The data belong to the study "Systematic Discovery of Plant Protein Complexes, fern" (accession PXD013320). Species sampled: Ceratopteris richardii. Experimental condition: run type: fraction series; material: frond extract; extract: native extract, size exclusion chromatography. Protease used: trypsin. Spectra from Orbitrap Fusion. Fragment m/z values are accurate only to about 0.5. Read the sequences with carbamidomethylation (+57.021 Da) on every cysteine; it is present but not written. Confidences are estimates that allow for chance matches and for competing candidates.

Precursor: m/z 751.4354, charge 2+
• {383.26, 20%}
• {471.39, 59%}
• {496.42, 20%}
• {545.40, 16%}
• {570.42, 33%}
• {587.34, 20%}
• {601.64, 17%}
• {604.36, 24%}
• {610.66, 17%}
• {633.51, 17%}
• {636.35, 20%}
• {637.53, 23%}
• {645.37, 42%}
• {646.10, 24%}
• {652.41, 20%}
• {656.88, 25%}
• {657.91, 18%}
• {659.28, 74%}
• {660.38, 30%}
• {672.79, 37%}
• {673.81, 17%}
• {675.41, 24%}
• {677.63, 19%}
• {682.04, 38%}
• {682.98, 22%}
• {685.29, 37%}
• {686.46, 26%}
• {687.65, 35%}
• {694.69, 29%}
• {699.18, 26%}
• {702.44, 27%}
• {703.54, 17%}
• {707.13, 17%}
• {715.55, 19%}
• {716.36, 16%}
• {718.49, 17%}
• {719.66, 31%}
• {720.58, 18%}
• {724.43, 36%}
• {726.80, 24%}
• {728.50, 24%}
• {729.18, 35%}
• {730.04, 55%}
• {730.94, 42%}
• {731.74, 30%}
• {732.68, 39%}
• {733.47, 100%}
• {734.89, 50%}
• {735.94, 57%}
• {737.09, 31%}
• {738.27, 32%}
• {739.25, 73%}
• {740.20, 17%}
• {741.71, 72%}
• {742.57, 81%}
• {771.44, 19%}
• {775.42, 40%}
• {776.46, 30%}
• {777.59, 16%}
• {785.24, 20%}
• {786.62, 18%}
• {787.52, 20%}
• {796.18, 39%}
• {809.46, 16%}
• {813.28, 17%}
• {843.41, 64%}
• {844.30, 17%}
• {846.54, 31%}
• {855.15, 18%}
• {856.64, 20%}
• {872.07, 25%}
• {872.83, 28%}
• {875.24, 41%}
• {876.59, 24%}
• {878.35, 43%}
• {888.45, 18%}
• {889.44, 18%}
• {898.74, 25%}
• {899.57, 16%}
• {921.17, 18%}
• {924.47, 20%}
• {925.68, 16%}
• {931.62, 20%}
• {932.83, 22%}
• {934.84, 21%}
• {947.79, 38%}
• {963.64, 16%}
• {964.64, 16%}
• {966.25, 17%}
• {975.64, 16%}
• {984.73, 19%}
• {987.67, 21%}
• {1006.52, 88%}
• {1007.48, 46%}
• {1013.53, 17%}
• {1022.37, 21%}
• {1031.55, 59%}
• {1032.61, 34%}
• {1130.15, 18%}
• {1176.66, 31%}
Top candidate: IVIGLYSADVPVGAK
Match confidence: 0.99
Precursor mass error: +0.7 ppm; Intensity explained: 25%; Cleavages seen: 8 of 14; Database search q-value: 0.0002; Measured neutral mass: 1500.856 Da; Residues the ladder does not order: I1-V2, S7-A8, P11-K15
Annotation: {"y10": 1006.52, "p-H2O 2+": 742.57, "b6": 659.28, "y9": 843.41, "y5": 471.39, "b10": 1031.55, "y10 M+1": 1007.48, "y13 2+": 645.37, "y7": 685.29, "b10 M+1": 1032.61, "y6": 570.42, "y12": 1176.66, "b6 M+1": 660.38, "b4": 383.26, "b5": 496.42, "b10-H2O": 1013.53, "y9 M+1": 844.30}